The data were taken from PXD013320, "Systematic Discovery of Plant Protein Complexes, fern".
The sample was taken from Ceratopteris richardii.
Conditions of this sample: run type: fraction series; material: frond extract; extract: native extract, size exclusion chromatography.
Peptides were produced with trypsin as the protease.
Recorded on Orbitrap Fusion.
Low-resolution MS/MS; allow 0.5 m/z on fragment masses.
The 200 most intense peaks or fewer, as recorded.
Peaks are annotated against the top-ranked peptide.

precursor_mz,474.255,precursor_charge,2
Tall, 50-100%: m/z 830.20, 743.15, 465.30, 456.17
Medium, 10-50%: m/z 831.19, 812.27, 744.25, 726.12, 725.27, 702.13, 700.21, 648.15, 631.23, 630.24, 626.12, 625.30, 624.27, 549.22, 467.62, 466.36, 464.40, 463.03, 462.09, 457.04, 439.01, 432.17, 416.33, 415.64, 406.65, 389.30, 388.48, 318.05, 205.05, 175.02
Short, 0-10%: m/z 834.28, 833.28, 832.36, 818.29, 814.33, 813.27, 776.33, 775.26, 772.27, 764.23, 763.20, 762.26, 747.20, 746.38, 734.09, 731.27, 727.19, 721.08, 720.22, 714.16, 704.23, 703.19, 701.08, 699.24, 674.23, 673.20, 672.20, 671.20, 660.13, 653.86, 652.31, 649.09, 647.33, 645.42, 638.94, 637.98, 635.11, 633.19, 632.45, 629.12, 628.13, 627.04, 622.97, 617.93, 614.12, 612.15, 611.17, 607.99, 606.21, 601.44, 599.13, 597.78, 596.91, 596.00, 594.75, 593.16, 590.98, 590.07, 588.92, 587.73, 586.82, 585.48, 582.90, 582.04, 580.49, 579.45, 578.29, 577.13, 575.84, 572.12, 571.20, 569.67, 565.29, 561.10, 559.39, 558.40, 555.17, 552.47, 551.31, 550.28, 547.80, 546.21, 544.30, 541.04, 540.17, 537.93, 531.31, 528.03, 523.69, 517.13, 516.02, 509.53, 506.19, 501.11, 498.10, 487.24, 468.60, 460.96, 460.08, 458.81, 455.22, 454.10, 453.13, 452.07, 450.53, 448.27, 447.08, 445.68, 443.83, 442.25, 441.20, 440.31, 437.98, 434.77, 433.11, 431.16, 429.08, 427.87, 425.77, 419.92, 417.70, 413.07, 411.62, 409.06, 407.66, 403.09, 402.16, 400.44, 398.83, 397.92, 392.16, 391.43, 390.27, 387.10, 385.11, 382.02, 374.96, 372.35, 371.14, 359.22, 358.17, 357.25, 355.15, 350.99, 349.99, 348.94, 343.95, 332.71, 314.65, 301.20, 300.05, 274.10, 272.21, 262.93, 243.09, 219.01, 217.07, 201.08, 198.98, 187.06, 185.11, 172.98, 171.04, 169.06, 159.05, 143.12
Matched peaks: 205.05 = y(2) +SV | 318.05 = y(3) +I | 432.17 = y(4) +N | 172.98 = b(2) +TA | 387.10 = b(4) +TI | 516.02 = b(5) +E | 630.24 = b(6) +N | 743.15 = b(7) +I | 830.20 = b(8) +S | 300.05 = y(3)-H2O | 725.27 = b(7)-H2O | 812.27 = b(8)-H2O | 465.30 = precursor-H2O++ | 433.11 = y(4) M+1 | 517.13 = b(5) M+1 | 744.25 = b(7) M+1 | 831.19 = b(8) M+1
Suggested sequence: TATIENISV (99%)
Matched intensity: 26%
Taxon: Ceratopteris richardii